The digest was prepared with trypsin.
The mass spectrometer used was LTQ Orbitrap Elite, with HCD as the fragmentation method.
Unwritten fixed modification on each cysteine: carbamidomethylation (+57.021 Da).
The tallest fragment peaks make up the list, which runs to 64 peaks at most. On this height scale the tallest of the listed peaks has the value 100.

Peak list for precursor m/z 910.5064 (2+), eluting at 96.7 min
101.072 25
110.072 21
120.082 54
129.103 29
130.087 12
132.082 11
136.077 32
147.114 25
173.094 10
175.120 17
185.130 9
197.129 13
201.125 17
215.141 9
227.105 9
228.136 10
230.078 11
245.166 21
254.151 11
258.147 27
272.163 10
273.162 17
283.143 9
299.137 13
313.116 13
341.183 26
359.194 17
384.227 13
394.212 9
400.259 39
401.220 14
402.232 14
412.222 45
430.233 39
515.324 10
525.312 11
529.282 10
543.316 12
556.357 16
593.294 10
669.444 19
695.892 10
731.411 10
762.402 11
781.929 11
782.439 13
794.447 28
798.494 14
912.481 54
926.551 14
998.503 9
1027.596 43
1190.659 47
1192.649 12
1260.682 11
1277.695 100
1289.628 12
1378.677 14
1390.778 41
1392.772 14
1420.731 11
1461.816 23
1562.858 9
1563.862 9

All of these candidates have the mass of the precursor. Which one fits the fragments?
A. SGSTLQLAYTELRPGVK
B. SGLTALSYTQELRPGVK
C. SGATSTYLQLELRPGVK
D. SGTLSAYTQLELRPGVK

B
Ion matches (b and y): 6 for A, 19 for B, 6 for C and 9 for D.

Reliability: firm, 99%
Annotation:
- immonium Q, 101.07
- y1-H2O, 129.10
- y1-NH3, 130.09
- immonium Y, 136.08
- y1, 147.11
- internal TA, 173.09
- internal AL, 185.13
- internal LT-H2O, 197.13
- internal LS, 201.13
- internal LT, 215.14
- internal PGV, 254.15
- b3, 258.15
- internal GLT, 272.16
- b4-H2O, 341.18
- b4, 359.19
- y4, 400.26
- b5-H2O, 412.22
- b5, 430.23
- a6, 515.32
- b6-H2O, 525.31
- b6, 543.32
- y5, 556.36
- y6, 669.44
- y12^2, 695.89
- y13^2, 731.41
- y14^2, 781.93
- y7, 798.49
- y8, 926.55
- y9, 1027.60
- y10, 1190.66
- y11, 1277.70
- y12, 1390.78
- y13, 1461.82
- y14, 1562.86
- y14 M+1, 1563.86